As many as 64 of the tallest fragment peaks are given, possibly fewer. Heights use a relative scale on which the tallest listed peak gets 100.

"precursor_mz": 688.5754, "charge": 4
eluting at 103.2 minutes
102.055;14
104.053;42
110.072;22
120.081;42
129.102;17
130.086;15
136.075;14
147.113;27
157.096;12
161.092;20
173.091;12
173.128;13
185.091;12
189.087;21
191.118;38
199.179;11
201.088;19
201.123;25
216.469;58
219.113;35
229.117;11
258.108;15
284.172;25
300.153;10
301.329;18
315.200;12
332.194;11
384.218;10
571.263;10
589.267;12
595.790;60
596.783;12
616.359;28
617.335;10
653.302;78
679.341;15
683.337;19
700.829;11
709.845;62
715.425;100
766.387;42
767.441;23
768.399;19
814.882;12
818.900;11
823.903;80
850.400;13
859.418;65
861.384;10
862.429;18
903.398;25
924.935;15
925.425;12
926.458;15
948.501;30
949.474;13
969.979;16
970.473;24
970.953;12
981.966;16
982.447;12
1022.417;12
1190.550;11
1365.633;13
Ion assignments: y1 147.113, y2 284.172, y10 2+ 595.790, y11 2+ 653.302, y12 2+ 709.845, y13 2+ 766.387, y14 2+ 823.903, y15 2+ 859.418, y16 2+ 924.935, y17 2+ 981.966, b2 189.087, b9 903.398, y1-H2O 129.102, y1-NH3 130.086, b3-H2O 258.108, a2 161.092, int(AE-CO) 173.091, int(SL-CO) 173.128, int(AE) 201.088, int(SL) 201.123, int(DL) 229.117, int(ADL) 300.153, imm. E 102.055, imm. M 104.053, imm. H 110.072, imm. Y 136.075
First choice: TSSLAEAENMADLIDGYCRLQGEHK (confidence 99%)
Monoisotopic mass: 2750.2640 Da | Explained intensity: 50% | Bond coverage: 11 of 24 | Source protein: Protein-tyrosine kinase 2-beta (Ptk2b, Q9QVP9) | Protein's organism: Mus musculus | Precursor neutral mass: 2750.272 Da | Order taken from the database: T1-S2, S3-E8, G16-E23

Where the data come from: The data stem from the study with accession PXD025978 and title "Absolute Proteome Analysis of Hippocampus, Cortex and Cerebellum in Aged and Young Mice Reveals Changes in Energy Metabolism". Sample species: Mus musculus. The sample: strain: C57BL/10J; extract: SDS lysate, MED FASP LysC and trypsin digest. Proteins were cut into peptides with trypsin. MS2 spectra: HCD, acquired on Q Exactive HF.